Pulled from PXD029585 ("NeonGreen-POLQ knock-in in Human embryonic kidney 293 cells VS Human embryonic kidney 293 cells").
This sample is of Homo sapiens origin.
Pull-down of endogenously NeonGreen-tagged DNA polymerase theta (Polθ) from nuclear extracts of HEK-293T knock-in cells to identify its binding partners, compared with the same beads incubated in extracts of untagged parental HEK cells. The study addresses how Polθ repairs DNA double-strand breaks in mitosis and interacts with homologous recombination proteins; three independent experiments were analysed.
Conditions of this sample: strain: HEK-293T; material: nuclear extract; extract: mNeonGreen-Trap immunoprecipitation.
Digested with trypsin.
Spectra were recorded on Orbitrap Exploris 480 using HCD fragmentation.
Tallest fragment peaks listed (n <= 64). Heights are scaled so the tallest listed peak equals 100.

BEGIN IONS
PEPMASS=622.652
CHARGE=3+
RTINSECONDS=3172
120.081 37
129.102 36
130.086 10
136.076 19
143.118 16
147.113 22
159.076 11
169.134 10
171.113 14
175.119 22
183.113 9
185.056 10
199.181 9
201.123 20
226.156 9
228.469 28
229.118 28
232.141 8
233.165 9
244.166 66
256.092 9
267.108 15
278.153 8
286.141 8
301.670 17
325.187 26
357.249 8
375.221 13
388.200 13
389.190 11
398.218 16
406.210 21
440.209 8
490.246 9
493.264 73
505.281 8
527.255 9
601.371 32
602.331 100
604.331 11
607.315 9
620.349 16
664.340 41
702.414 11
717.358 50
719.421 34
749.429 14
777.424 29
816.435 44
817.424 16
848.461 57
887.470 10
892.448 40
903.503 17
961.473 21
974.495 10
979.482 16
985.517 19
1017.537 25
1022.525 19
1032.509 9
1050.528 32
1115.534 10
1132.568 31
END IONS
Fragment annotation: 120.081 is immonium F, 129.102 is y1-H2O, 130.086 is y1-NH3, 143.118 is int GL-CO, 147.113 is y1, 159.076 is int TG, 171.113 is int GL, 278.153 is y2, 286.141 is int GLD, 301.670 is y5(2+), 325.187 is int PVQ, 388.200 is b3-NH3, 389.190 is y3-NH3, 406.210 is y3, 490.246 is b9(2+), 505.281 is y4, 602.331 is y5, 607.315 is b5, 664.340 is b6, 717.358 is y6, 749.429 is a7, 777.424 is b7, 816.435 is y7, 887.470 is y8, 892.448 is b8, 961.473 is b9-H2O, 974.495 is y9, 979.482 is b9, 1022.525 is a10, 1032.509 is b10-H2O, 1050.528 is b10, 1132.568 is b11-NH3
Candidates: {"FRTTTGLDSAVDPVQMK": 0.99}
Modifications: none
Molecular formula: C80H132N22O27S
Calculated mass: 1864.9353 Da
Explained intensity: 53%
Backbone bonds with an ion: 12 of 16
Protein match: ATP-dependent zinc metalloprotease YME1L1 (YME1L1, Q96TA2)
Location: 318-334
Apparently also in the isolation window: IDNSNTPFLPK [z=2] - 229.118 is b2, 244.166 is y2, 357.249 is y3, 601.371 is y5, 702.414 is y6, 1017.537 is y9